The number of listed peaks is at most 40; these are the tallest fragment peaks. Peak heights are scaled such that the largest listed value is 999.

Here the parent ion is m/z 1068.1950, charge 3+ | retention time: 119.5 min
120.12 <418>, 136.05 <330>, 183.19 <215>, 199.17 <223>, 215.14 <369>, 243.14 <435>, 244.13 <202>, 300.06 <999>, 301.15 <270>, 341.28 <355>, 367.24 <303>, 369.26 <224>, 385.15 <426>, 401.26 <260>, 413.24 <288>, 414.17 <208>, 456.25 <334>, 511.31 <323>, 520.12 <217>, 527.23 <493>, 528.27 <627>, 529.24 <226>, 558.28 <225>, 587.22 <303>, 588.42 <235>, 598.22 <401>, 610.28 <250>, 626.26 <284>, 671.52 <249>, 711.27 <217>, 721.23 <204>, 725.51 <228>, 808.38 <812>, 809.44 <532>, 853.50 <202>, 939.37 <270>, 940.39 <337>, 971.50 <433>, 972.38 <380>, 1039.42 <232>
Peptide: (+26.02)-TDGLDPDQAVVDFYSLGLGEIYPIAASHGR [tentative, 40%]
Assignments:
- 120.12: imm F
- 136.05: imm Y
- 215.14: a2 or y2-NH3
- 243.14: b2
- 300.06: b3
- 369.26: y3
- 413.24: b4
- 456.25: y4
- 527.23: y5
- 528.27: b5
- 529.24: b5 13C
- 598.22: y6
- 711.27: y7
- 808.38: y8
- 809.44: y8 13C
- 939.37: b9
- 971.50: y9

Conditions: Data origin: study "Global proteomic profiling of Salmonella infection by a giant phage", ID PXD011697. The specimen is from Salmonella phage SPN3US. Experimental condition: material: cells; medium: M9CA medium with glucose. Digestion of the proteins employed trypsin. Acquisition instrument: Orbitrap Fusion Lumos. Expect fragment mass errors of up to 0.5 m/z.